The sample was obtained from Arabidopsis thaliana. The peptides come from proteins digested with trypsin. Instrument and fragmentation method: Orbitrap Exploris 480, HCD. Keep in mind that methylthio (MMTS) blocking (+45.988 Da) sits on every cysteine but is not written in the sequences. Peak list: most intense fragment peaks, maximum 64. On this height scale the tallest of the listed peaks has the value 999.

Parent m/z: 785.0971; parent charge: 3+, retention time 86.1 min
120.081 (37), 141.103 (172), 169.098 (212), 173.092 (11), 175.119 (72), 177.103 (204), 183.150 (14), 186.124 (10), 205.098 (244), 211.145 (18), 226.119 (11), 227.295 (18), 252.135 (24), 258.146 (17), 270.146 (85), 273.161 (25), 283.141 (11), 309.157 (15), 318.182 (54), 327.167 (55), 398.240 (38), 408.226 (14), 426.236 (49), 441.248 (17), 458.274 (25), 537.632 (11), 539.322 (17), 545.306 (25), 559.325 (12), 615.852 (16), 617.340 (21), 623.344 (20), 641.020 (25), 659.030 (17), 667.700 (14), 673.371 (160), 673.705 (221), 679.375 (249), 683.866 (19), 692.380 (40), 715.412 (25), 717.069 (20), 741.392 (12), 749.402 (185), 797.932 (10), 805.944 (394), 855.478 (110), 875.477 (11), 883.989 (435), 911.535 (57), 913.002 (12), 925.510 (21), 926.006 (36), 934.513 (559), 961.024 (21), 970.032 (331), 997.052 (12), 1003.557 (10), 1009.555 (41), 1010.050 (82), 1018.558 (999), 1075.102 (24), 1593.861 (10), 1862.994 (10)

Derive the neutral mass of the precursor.
2352.269 Da [(m/z − 1.00728) × 3].

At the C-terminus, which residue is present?
Arginine [R].

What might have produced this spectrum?
GFLPATGVLNH(+15.99)YRPVAVSPSVR
Conf.: 90%
Runners-up: n/a

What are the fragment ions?
ion	m/z
immonium F	120.081
int PA-28	141.103
int PA	169.098
int AT	173.092
y1	175.119
a2	177.103
int LP-28	183.150
b2	205.098
int LP	211.145
int PAT-18	252.135
int TGV	258.146
int PAT	270.146
b3	318.182
int PATG	327.167
int PATGV	426.236
y4-17	441.248
y4	458.274
int PATGVL	539.322
y5	545.306
y11(2+)	615.852
y19(3+)	679.375
y12-17(2+)	683.866
y12(2+)	692.380
y7	715.412
y20(3+)	717.069
y13(2+)	749.402
y14(2+)	805.944
y15(2+)	855.478
y16-17(2+)	875.477
y16(2+)	883.989
y9	911.535
y17-18(2+)	925.510
y17-17(2+)	926.006
y17(2+)	934.513
y18-18(2+)	961.024
y18(2+)	970.032
y19-18(2+)	1009.555
y19-17(2+)	1010.050
y19(2+)	1018.558
y20(2+)	1075.102
y14-17	1593.861